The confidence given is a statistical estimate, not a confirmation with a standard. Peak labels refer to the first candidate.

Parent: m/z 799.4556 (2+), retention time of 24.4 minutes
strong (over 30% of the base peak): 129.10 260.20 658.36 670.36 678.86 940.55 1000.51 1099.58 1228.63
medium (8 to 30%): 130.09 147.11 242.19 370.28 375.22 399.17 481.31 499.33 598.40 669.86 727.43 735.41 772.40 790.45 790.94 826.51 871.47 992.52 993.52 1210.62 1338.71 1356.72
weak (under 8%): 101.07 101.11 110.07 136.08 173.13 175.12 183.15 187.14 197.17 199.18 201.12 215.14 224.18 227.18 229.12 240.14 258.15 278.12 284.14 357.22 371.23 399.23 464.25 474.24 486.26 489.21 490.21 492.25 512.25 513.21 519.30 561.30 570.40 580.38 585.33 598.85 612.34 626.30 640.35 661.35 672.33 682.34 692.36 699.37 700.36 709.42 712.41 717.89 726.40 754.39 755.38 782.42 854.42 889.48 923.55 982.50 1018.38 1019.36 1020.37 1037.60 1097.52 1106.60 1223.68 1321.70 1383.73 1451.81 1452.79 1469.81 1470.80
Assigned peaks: 147.11 y1; 260.20 y2; 375.22 y3; 561.30 y4; 658.36 y5; 772.40 y6; 871.47 y7; 1000.51 y8; 1099.58 y9; 1228.63 y10; 1356.72 y11; 678.86 y11²⁺; 1469.81 y12; 735.41 y12²⁺; 242.19 b2; 370.28 b3; 499.33 b4; 598.40 b5; 727.43 b6; 826.51 b7; 940.55 b8; 1037.60 b9; 519.30 b9²⁺; 1223.68 b10; 612.34 b10²⁺; 1338.71 b11; 669.86 b11²⁺; 726.40 b12²⁺; 129.10 y1-H2O; 130.09 y1-NH3; 357.22 y3-H2O; 640.35 y5-H2O; 754.39 y6-H2O; 755.38 y6-NH3; 982.50 y8-H2O; 492.25 y8-NH3²⁺; 1210.62 y10-H2O; 1452.79 y12-NH3; 224.18 b2-H2O; 481.31 b4-H2O; 580.38 b5-H2O; 709.42 b6-H2O; 661.35 b11-NH3²⁺; 717.89 b12-NH3²⁺; 101.11 a1; 570.40 a5; 790.45 precursor-H2O²⁺; 790.94 precursor-NH3²⁺; 201.12 EV-CO internal; 229.12 EV internal; 240.14 KE-H2O internal; 258.15 KE internal; 284.14 PW internal; 371.23 LKE internal; 399.17 PWD internal; 486.26 KEVE internal; 512.25 PWDI internal; 670.36 b11²⁺+i
Peptide matches:
1. KLKEVEVNPWDIK: firm
PTMs: none
Bonds covered: 12 of 12
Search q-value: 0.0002
Protein's organism: Methanococcus maripaludis
Order not shown by the fragments: none

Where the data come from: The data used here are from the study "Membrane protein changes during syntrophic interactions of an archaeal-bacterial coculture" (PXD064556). Species listed for the study: Nitratidesulfovibrio vulgaris str. Hildenborough and Methanococcus maripaludis S2. Sample conditions: treatment: monoculture; material: whole cells; medium: CCMA medium, anaerobic, 37 °C; time: stationary phase. The peptides come from proteins digested with trypsin. Instrument = Orbitrap Exploris 480; fragmentation = HCD.